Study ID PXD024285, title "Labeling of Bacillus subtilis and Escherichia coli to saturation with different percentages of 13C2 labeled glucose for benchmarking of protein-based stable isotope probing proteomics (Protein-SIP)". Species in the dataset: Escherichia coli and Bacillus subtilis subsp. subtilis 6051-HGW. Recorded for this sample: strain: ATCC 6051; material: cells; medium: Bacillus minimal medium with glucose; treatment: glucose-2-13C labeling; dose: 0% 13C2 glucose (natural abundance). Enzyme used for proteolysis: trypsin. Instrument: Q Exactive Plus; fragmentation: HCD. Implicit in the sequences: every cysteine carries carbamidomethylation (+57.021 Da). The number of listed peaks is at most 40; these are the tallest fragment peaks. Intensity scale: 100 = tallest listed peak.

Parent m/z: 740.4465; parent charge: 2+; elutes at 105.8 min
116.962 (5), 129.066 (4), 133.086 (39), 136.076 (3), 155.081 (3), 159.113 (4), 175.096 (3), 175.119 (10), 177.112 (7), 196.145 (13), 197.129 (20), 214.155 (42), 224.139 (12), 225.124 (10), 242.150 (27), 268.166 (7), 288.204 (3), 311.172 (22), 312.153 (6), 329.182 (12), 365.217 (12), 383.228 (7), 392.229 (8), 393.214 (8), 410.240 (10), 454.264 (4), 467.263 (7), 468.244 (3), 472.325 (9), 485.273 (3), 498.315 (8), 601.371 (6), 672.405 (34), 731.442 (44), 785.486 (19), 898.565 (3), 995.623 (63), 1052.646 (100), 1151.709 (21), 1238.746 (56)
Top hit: QLSVGPLLAEAIIR
Probability correct: 99%
Mods: none
Molecular formula: C67H118N18O19
Monoisotopic mass: 1478.8821 Da
Error: -2.4 ppm
Matched intensity: 80%
Protein: Ribose-phosphate pyrophosphokinase (prs, P14193)
Protein's organism: Bacillus subtilis
Ions assigned: internal-GP (155.081); y1 (175.119); a2 (214.155); b2-H2O (224.139); b2-NH3 (225.124); b2 (242.150); internal-GPL (268.166); y2 (288.204); b3-H2O (311.172); b3-NH3 (312.153); b3 (329.182); b4-H2O (410.240); b5-H2O (467.263); b5-NH3 (468.244); y4 (472.325); b5 (485.273); y9 2+ (498.315); y5 (601.371); y6 (672.405); parent-H2O 2+ (731.442); y7 (785.486); y8 (898.565); y9 (995.623); y10 (1052.646); y11 (1151.709); y12 (1238.746)